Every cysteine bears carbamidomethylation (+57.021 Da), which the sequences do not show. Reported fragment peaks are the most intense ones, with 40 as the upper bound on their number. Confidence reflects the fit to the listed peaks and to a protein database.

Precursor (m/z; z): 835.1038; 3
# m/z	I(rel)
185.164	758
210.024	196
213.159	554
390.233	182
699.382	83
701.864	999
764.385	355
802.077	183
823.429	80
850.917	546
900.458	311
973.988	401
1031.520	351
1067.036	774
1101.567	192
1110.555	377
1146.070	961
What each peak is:
390.233  y4
701.864  y14++
823.429  y16++
1031.520  y20++
1067.036  y21++
1110.555  y22++
1146.070  y23++
764.385  y23+++
802.077  y24+++
213.159  b2
1101.567  b11
185.164  a2
Plausible peptides:
1. VLASASTLDKDLRDGATGNIDAATK (confidence 90%)
Modifications: none
Mass error: -1.2 ppm
Backbone bonds with an ion: 8 of 24
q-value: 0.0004
Species: Pseudomonas putida
Precursor neutral mass: 2502.290 Da
Residues whose order the peaks leave open: S6-D9, K10-D11, L12-D21, A22-K25

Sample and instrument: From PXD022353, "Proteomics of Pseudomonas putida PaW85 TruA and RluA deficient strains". The sample was prepared from Pseudomonas putida KT2440. Conditions of this sample: strain: PaW85 (KT2440 isogenic); material: whole cells; genotype: rluA deletion; medium: M9 glucose + casamino acids; time: mid-log phase. Digestion protease: trypsin. For these measurements the instrument was LTQ Orbitrap XL.